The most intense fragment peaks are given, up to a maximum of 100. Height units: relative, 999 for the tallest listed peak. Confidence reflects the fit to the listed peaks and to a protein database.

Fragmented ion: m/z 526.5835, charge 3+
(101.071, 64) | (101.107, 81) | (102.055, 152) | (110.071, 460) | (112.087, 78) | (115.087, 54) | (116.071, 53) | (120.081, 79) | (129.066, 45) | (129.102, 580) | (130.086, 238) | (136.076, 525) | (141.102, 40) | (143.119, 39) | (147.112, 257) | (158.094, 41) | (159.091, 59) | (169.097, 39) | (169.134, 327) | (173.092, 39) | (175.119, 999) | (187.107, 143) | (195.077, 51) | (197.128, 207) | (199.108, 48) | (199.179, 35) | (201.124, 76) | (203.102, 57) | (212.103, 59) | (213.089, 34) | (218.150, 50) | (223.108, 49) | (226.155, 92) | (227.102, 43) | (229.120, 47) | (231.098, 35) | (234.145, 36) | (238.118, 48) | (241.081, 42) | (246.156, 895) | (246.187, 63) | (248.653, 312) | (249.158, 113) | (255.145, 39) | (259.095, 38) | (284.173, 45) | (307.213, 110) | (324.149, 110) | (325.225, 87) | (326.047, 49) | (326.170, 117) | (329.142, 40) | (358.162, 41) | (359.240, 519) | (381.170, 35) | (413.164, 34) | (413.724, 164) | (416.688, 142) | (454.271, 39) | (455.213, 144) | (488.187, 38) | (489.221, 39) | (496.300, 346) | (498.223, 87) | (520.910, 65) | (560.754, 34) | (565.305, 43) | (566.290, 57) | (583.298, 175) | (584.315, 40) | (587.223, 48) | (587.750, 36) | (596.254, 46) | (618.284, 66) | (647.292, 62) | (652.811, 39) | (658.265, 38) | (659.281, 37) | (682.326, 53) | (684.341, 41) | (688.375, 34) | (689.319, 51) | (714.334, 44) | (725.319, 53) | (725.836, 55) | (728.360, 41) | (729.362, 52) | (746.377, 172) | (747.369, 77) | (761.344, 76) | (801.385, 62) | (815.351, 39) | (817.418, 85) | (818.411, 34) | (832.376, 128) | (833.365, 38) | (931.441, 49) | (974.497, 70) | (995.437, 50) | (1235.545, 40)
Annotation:
* 101.107 = a1
* 102.055 = imm. E
* 110.071 = imm. H
* 112.087 = imm. R-NH3
* 136.076 = imm. Y
* 158.094 = y1-NH3
* 169.134 = int(PV-CO)
* 175.119 = y1
* 197.128 = int(PV)
* 201.124 = int(VE-CO)
* 226.155 = b2
* 229.120 = int(VE)
* 231.098 = int(EE-CO)
* 241.081 = int(EE-H2O)
* 246.156 = y2
* 248.653 = y4²⁺
* 259.095 = int(EE)
* 307.213 = b3-H2O
* 324.149 = y5²⁺
* 325.225 = b3
* 326.170 = int(PVE)
* 358.162 = int(VEE)
* 359.240 = y3
* 381.170 = y6²⁺
* 416.688 = y7²⁺
* 454.271 = b4
* 455.213 = int(PVEE)
* 496.300 = y4
* 498.223 = y8²⁺
* 520.910 = precursor-NH3³⁺
* 565.305 = b5-H2O
* 566.290 = b5-NH3
* 583.298 = b5
* 647.292 = y5
* 689.319 = int(PVEEYA)
* 725.319 = y12²⁺
* 728.360 = b6-H2O
* 746.377 = b6
* 761.344 = y6
* 815.351 = y7-NH3
* 817.418 = b7
* 832.376 = y7
* 931.441 = b8
* 995.437 = y8
Peptide: KPVEEYANC(+47.98)HLAR - 90%
Elemental formula: C66H104N20O23S
Calculated monoisotopic mass: 1576.7304 Da
Precursor error: -1.1 ppm
Matched intensity: 66%
Bonds covered: 12 of 12
Protein: Serotransferrin (TF, P02787)
Location: 588-600
Order taken from the database: none

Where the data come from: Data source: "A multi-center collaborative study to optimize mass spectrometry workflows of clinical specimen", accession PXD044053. The sample was prepared from Homo sapiens. Enzyme: trypsin. Peptide fragmentation: HCD.